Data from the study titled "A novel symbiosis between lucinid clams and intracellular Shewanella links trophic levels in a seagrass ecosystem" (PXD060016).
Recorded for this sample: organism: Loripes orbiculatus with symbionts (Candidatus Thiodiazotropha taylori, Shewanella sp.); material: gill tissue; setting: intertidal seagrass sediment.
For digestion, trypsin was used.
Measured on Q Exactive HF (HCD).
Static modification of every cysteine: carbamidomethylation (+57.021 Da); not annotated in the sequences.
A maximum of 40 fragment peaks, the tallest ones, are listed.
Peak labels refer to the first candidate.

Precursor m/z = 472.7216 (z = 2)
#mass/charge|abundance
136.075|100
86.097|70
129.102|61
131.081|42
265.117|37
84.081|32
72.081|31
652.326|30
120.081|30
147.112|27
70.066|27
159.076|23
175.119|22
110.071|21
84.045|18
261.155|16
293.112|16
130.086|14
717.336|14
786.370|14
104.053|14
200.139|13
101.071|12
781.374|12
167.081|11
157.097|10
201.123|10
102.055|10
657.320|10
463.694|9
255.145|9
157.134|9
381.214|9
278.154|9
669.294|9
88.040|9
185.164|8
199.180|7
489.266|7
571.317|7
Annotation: y1 147.112, y3 381.214, y5 657.320, y6 786.370, b2 159.076, y1-H2O 129.102, y1-NH3 130.086, y2-H2O 200.139, y2-NH3 201.123, a2 131.081, imm(E-H2O) 84.045, imm(K-NH3) 84.081, imm(E) 102.055, imm(F) 120.081, imm(Y) 136.075
Interpretation: SAEFEYAK - probable, 95%
Elemental formula: C43H61N9O15
Monoisotopic mass: 943.4287 Da
Precursor error: -0.1 ppm
Bonds covered: 4 of 7
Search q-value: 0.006
Protein match: ATP synthase epsilon chain (atpC, A0A9E4T3Q9)
Neutral mass: 943.429 Da